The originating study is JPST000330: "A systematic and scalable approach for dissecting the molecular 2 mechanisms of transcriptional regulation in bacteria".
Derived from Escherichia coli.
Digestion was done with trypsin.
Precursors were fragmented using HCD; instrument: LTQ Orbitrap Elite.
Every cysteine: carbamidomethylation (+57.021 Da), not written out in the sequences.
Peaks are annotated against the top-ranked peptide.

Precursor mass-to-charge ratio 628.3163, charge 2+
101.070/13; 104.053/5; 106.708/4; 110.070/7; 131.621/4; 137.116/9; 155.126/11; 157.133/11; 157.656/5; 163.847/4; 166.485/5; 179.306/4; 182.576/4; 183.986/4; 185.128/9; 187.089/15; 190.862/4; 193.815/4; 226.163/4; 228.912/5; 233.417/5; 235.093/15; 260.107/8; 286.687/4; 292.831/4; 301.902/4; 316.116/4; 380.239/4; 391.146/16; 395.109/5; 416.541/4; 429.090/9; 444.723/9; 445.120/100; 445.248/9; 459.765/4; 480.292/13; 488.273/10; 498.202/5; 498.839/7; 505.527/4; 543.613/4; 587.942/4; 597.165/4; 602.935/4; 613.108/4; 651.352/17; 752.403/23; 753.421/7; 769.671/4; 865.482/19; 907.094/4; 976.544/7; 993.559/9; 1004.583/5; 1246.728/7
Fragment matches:
- y1 +K(+8), 155.126
- y4 +PEV, 480.292
- y6 +GN, 651.352
- y7 +T, 752.403
- y8 +L, 865.482
- y9 +Q, 993.559
- b3 +MMQ, 391.146
- y1-H2O, 137.116
- y9-H2O(2+), 488.273
- a2, 235.093
- imm Q, 101.070
- imm M, 104.053
Proposed peptides:
1. MMQLTGNPEVK(+8) (confident, 99%)
Modifications: a heavy SILAC label on K11
Chemical formula: C46[13C]6H90N12[15N]2O17S2
Calculated monoisotopic mass: 1254.6192 Da
Source protein: Ornithine carbamoyltransferase (argI, Q8XCB8)
Position in protein: 260-270
Precursor neutral mass: 1254.618 Da
Order not fixed by the main ion series: G6-N7, P8-V10